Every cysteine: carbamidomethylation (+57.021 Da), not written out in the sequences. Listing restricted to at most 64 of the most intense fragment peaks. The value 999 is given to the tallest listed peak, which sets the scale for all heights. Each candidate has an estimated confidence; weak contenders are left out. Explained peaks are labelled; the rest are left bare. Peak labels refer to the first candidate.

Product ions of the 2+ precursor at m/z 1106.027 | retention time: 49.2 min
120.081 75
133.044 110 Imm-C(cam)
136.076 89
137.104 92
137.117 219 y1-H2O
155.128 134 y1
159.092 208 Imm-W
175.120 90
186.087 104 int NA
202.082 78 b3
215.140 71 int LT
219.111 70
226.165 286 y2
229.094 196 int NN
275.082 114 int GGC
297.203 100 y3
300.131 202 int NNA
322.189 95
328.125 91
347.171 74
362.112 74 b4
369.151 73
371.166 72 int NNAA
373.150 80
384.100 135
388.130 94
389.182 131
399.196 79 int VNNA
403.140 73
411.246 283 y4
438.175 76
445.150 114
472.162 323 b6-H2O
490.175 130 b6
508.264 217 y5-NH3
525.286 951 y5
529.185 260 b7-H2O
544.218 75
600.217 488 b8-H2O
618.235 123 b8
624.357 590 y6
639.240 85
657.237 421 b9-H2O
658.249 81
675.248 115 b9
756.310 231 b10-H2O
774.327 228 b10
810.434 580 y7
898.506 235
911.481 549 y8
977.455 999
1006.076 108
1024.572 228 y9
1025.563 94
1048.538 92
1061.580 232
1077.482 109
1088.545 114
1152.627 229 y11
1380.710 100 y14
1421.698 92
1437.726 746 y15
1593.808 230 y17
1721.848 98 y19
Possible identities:
- SGGCGAGAGVGGGNGALTWVNNAAK[+8.0142]	firm
Elemental formula: C84[13C]6H143N29[15N]2O32S; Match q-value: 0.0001; Protein match: Isoform Beta-1 of DNA topoisomerase 2-beta (TOP2B, Q02880-2); Residues: 4-28; Taxon: Homo sapiens; Measured neutral mass: 2210.039 Da; Order not fixed by the main ion series: S1-G3, G5-A6, G7-A8, G12-N14, G15-A16

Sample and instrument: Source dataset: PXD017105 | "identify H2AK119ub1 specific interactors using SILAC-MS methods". Sample organism: Homo sapiens. Sample conditions: strain: HEK293T; material: nuclear extract pull-down; extract: mononucleosome pull-down, in-gel digest; bait: H2AK119ub1 mononucleosome and unmodified H2A mononucleosome mixed. Enzymatic digestion was performed using trypsin. The measurements used Q Exactive as the mass spectrometer and HCD for fragmentation.